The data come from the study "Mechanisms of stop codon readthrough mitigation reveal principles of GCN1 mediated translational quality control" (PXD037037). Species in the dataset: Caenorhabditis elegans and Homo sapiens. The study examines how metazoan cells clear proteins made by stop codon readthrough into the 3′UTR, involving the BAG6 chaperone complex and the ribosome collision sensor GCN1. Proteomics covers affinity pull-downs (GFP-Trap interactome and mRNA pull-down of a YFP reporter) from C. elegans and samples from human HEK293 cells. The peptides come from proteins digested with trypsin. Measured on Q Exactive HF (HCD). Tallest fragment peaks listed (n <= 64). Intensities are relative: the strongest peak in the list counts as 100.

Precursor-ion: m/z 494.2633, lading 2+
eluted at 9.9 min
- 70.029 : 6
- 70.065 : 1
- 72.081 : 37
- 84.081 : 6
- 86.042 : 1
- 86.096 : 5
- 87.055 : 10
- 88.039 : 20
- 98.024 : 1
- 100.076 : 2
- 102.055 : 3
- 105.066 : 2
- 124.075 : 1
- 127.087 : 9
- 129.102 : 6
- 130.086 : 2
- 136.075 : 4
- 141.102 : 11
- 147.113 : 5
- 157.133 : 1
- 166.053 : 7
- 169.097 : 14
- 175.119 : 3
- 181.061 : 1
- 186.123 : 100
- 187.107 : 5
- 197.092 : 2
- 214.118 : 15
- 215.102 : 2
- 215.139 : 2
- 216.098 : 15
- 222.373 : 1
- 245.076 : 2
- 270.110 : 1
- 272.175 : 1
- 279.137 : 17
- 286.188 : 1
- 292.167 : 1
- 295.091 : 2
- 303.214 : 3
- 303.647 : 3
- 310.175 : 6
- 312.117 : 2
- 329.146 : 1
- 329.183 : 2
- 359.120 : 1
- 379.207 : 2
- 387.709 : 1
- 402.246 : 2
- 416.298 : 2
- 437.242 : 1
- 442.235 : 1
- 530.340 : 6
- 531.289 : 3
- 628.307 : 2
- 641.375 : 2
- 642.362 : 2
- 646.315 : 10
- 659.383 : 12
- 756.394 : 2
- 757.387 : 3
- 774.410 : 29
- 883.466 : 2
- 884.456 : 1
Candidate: NVDENIRK
Certainty: 0.99
Next best: nothing close
Modified residues: none
Formula: C40H70N14O15
Theoretical neutral mass: 986.5145 Da
Precursor mass error: -2.5 ppm
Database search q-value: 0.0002
Protein: Pinin (PNN, Q9H307)
Position in protein: 21-28
Neutral mass: 986.512 Da
Peak assignments: 72.081 (Imm-V), 84.081 (Imm-K-17), 86.096 (Imm-L/I), 87.055 (a1), 88.039 (Imm-D), 102.055 (Imm-E), 129.102 (y1-18), 130.086 (y1-17), 147.113 (y1), 186.123 (a2), 187.107 (int VD-28), 197.092 (b2-17), 214.118 (b2), 215.102 (int VD), 245.076 (int DE), 286.188 (y2-17), 303.214 (y2), 312.117 (b3-17), 329.146 (b3), 359.120 (int DEN), 387.709 (y6^2), 416.298 (y3), 437.242 (y7^2), 530.340 (y4), 641.375 (y5-18), 642.362 (y5-17), 659.383 (y5), 756.394 (y6-18), 757.387 (y6-17), 774.410 (y6)